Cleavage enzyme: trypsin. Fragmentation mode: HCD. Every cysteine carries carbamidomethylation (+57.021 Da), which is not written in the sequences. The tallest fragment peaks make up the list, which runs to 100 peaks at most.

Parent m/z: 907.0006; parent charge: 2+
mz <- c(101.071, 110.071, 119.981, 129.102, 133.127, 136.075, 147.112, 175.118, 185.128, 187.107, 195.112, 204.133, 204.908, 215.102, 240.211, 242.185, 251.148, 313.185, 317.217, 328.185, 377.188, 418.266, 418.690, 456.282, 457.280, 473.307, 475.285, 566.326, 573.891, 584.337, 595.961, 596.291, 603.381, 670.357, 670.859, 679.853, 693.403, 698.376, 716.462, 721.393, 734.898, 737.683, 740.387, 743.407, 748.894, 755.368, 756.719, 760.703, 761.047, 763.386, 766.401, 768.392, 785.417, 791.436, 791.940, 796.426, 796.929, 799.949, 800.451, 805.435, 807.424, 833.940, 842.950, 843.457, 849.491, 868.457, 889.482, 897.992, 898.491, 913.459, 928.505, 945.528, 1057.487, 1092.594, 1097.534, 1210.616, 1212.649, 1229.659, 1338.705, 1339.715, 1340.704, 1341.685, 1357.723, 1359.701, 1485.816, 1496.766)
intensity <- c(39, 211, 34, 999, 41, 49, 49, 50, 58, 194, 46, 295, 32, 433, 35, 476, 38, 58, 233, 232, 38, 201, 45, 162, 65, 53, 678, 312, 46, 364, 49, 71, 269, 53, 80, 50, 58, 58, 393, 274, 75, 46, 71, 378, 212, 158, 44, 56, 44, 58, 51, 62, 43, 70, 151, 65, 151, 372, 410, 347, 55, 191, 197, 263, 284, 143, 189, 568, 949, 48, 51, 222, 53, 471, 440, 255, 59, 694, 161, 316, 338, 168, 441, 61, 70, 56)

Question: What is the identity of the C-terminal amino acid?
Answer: Lysine (K).

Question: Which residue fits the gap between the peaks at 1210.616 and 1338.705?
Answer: Peak-to-peak difference 128.089; matches lysine (K), residue mass 128.095.

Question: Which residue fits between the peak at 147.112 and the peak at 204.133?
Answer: Delta = 57.021; match: glycine (G) (residue mass 57.021).

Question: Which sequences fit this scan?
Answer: DVLKQHFNDLKGTLGK, 99%

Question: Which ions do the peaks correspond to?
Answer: y1 147.112, y2 204.133, y3 317.217, y4 418.266, y5 475.285, y6 603.381, y7 716.462, y9 945.528, y10 1092.594, y11 1229.659, y12 1357.723, y13 1485.816, y13++ 743.407, y14++ 799.949, y15++ 849.491, b2 215.102, b3 328.185, b4 456.282, b5 584.337, b6 721.393, b7 868.457, b9 1097.534, b10 1210.616, b11 1338.705, b12++ 698.376, b13 1496.766, b13++ 748.894, b14++ 805.435, b15++ 833.940, y1-H2O 129.102, y5-H2O 457.280, y9-NH3 928.505, y11-NH3 1212.649, y12-H2O 1339.715, y12-NH3 1340.704, y12-H2O++ 670.357, y12-NH3++ 670.859, y13-NH3++ 734.898, y14-NH3++ 791.436, b5-H2O 566.326, b13-NH3++ 740.387, b14-H2O++ 796.426, b14-NH3++ 796.929, a2 187.107, a6 693.403, precursor-H2O++ 897.992, precursor-NH3++ 898.491, int LK 242.185, imm(Q) 101.071, imm(H) 110.071, y14++ M+1 800.451